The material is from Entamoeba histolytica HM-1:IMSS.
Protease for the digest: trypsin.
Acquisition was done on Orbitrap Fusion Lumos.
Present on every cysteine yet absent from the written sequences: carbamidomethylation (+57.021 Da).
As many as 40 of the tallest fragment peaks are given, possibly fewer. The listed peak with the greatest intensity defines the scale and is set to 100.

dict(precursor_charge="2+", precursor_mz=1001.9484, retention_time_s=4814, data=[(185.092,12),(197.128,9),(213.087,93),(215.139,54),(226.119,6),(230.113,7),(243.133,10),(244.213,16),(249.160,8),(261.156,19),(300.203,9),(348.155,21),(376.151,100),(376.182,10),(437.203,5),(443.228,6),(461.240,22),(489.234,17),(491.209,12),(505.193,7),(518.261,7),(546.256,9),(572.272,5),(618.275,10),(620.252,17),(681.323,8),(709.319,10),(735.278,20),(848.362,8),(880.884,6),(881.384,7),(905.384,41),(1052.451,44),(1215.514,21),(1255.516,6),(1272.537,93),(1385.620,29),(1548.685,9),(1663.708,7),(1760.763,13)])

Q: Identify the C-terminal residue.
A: Lysine (K).

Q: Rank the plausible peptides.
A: {"EIPDYIGYFGLDEDDNK": 0.99}

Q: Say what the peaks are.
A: int. PDY (376.151), int. PD (213.087), y11 (1272.537), a2 (215.139), y9 (1052.451), y8 (905.384), y12 (1385.620), y10 (1215.514), y6 (735.278), y2 (261.156), y5 (620.252), int. IPDY (489.234), y15 (1760.763), int. PD-28 (185.092), y4 (491.209), y3 (376.182), b5 (618.275), b2 (243.133), int. PDYIGY (709.319), y13 (1548.685), int. PDYIG (546.256), y7 (848.362), y15^2+ 13C (881.384), y14 (1663.708), y15^2+ (880.884), y11-17 (1255.516), b4-18 (437.203)

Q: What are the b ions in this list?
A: b2 and b5.

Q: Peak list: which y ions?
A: y2, y3, y4, y5, y6, y7, y8, y9, y10, y11, y12, y13, y14 and y15.

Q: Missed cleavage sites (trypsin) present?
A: No site was missed.